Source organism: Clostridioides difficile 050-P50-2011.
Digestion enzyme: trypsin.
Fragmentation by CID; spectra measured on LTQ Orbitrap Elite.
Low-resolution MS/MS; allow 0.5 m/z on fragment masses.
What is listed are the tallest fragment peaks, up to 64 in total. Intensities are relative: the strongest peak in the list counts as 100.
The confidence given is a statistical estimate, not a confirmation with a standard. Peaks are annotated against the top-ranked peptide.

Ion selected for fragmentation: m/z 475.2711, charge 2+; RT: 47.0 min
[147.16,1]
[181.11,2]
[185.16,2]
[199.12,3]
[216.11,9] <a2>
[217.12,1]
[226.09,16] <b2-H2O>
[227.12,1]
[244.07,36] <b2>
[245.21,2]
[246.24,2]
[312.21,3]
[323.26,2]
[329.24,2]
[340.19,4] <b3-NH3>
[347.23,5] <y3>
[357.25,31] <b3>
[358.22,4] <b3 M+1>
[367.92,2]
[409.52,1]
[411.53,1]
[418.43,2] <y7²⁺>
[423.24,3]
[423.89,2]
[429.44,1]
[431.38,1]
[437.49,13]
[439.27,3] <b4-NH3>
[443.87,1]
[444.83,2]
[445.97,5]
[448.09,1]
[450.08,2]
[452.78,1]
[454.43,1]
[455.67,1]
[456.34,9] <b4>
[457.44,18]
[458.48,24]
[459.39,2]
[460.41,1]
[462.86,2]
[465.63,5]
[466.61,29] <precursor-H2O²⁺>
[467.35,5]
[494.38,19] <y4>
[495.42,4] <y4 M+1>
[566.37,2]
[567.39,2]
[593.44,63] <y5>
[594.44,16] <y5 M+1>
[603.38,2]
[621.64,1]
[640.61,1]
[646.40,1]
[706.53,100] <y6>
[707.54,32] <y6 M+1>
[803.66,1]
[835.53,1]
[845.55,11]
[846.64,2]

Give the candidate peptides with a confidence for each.
NEIVFTVK 99%

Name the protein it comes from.
DUF4132 domain-containing protein (KRQ00_003468, A0A9P3WVS3), residues 1360 to 1367 (not unique: other genes encoding it, 6).

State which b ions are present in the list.
b2, b3 and b4.